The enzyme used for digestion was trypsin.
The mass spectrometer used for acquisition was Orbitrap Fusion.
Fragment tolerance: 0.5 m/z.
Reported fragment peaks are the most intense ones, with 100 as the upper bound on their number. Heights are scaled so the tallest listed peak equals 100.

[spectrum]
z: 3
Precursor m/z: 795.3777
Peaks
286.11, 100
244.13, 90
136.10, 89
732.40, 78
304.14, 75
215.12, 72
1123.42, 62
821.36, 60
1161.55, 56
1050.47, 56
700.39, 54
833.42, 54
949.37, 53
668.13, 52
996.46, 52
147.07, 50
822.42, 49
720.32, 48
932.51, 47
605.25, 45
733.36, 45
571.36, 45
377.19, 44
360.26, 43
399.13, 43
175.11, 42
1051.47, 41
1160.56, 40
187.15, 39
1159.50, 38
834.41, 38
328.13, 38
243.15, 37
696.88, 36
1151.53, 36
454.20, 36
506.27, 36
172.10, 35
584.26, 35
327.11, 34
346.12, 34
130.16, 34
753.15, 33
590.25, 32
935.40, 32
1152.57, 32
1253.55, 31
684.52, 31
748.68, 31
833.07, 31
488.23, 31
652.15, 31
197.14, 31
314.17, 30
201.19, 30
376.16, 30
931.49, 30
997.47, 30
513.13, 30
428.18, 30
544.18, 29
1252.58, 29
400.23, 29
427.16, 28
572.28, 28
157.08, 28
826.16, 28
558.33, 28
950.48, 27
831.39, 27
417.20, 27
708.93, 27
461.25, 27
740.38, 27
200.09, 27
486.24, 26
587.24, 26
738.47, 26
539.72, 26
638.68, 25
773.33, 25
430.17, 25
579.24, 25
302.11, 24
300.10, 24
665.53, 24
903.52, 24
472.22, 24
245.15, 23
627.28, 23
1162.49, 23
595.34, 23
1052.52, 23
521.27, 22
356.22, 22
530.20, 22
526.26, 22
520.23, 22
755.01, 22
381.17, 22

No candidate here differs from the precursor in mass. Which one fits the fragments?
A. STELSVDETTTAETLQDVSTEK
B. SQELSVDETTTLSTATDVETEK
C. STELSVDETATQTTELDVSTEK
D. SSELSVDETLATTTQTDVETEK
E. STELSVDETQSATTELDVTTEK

Answer D: SSELSVDETLATTTQTDVETEK. Looking at matched b and y ions, we get 3 for A, 8 for B, 3 for C, 16 for D and 3 for E.

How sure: 0.99
Assigned peaks: 147.07 (y(1) or a(2)), 157.08 (b(2)-H2O), 175.11 (b(2)), 286.11 (b(3)-H2O), 304.14 (b(3)), 377.19 (y(3)), 399.13 (b(4)-H2O), 417.20 (b(4)), 486.24 (b(5)-H2O), 506.27 (y(4)), 587.24 (y(5)-H2O), 605.25 (y(5)), 627.28 (y(11) 2+), 668.13 (b(13) 2+), 720.32 (y(6)), 773.33 (b(15)-H2O 2+), 821.36 (y(7)), 833.07 (b(16) 2+), 949.37 (y(8)), 950.48 (y(8) isotope), 1050.47 (y(9)), 1051.47 (y(9) isotope), 1151.53 (y(10)), 1152.57 (y(10) isotope), 1252.58 (y(11))